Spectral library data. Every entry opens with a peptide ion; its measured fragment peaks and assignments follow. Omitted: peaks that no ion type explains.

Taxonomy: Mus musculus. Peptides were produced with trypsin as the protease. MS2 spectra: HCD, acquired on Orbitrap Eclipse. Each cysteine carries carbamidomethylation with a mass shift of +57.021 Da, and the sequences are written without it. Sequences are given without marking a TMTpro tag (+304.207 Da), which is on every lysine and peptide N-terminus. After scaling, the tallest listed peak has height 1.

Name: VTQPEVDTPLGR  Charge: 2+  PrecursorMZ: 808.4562
175.119 0.19 = y_1 / 226.118 0.07 = int(QP) / 227.102 0.07 = int(PE) / 305.214 0.31 = whole tag / 376.288 0.15 = a_1 /
404.283 0.32 = b_1 / 425.250 0.11 = y_4-NH3 / 441.198 0.10 = int(PEVD) / 442.277 0.20 = y_4 / 505.330 0.14 = b_2 /
525.314 0.06 = y_5-H2O / 543.324 1.00 = y_5 / 615.379 0.07 = b_3-H2O / 633.389 0.23 = b_3 / 658.352 0.06 = y_6 /
757.420 0.11 = y_7 / 983.515 0.21 = y_9 / 1073.578 0.08 = b_7 / 1212.621 0.21 = y_11
How sure: very high

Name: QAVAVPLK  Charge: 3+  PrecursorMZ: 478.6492
183.149 0.19 = int(PL-CO) / 211.144 0.04 = int(PL) / 305.215 0.13 = whole tag / 331.232 0.16 = y_3^2+ / 405.279 0.03 = a_1 /
433.273 0.32 = b_1 / 451.320 1.00 = y_1 / 476.316 0.06 = a_2 / 504.311 0.75 = b_2 / 564.404 0.38 = y_2 /
575.384 0.08 = a_3 / 603.379 0.64 = b_3 / 646.422 0.05 = a_4 / 661.457 0.58 = y_3 / 674.416 0.83 = b_4 /
773.485 0.10 = b_5
How sure: very high

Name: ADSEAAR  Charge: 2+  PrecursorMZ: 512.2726
112.087 0.08 = immonium R-NH3 / 157.108 0.05 = y_1-H2O / 158.092 0.20 = y_1-NH3 / 175.119 1.00 = y_1 / 229.129 0.10 = y_2-NH3 /
288.119 0.06 = int(SEA) / 300.167 0.07 = y_3-NH3 / 305.214 0.06 = whole tag / 317.193 0.25 = y_3 / 376.251 0.04 = b_1 /
491.278 0.15 = b_2 / 533.267 0.74 = y_5 / 560.299 0.05 = b_3-H2O / 578.309 0.09 = b_3 / 648.294 0.07 = y_6 /
707.353 0.26 = b_4 / 778.390 0.13 = b_5 / 849.430 0.05 = b_6
How sure: very high